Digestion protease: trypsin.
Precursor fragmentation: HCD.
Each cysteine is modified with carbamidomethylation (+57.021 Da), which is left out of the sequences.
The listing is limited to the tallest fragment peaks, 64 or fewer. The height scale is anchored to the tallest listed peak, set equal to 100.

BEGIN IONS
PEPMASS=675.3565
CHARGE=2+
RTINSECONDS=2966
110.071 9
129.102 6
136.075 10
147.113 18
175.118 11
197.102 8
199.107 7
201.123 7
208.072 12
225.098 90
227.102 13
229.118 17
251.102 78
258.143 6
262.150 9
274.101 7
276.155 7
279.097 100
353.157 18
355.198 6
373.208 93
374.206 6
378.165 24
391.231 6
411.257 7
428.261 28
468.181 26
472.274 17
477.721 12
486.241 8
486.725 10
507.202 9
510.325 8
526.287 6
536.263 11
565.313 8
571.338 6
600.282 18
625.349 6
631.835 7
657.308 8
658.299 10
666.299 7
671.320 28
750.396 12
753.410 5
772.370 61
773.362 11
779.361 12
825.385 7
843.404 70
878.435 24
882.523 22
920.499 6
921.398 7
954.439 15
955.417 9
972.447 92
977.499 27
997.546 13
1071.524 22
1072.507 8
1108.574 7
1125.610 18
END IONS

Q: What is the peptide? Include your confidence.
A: SHQDPTIVVPEK [very high]

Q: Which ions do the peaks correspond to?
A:
y1	147.11
y2	276.16
y3	373.21
y4	472.27
y5	571.34
y8	882.52
y9	997.55
y10	1125.61
y11(2+)	631.84
b2	225.10
b3	353.16
b4	468.18
b7	779.36
b8	878.44
b9	977.50
y1-18	129.10
y2-18	258.14
y3-18	355.20
y10-17	1108.57
a2	197.10
internal PTIV	411.26
internal PTIVV	510.33
imm H	110.07

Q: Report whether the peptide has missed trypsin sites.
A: Missed cleavages: none.

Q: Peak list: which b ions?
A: b2, b3, b4, b7, b8 and b9.

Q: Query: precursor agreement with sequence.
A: Error in ppm: -0.2 (calculated m/z 675.3566).

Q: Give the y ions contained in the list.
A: y1, y2, y3, y4, y5, y8, y9, y10 and y11.